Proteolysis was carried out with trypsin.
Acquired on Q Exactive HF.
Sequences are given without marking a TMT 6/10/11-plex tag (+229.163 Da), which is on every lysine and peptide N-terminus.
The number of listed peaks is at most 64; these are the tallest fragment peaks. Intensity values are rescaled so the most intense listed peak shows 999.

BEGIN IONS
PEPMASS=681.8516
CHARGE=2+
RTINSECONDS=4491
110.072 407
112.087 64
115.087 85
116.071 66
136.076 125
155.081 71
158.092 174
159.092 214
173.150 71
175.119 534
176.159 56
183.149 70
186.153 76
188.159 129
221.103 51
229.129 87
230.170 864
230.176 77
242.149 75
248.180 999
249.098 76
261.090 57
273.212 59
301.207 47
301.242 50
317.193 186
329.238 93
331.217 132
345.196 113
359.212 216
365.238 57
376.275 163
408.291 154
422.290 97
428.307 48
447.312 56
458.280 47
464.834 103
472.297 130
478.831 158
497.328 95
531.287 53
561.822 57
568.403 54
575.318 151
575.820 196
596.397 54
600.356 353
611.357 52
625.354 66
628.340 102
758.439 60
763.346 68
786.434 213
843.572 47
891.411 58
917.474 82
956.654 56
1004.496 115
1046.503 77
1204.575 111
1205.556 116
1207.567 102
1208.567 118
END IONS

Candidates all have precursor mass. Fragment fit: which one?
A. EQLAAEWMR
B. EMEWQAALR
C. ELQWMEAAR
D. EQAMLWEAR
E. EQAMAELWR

Final answer: C, ELQWMEAAR.

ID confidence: 99%
Ion assignments:
112.087,Imm-R-NH3
158.092,y1-NH3
159.092,Imm-W
175.119,y1
229.129,y2-NH3
230.170,whole tag
317.193,y3
331.217,a1
359.212,b1
472.297,b2
600.356,b3
758.439,a4
763.346,y6
786.434,b4
891.411,y7
917.474,b5
1004.496,y8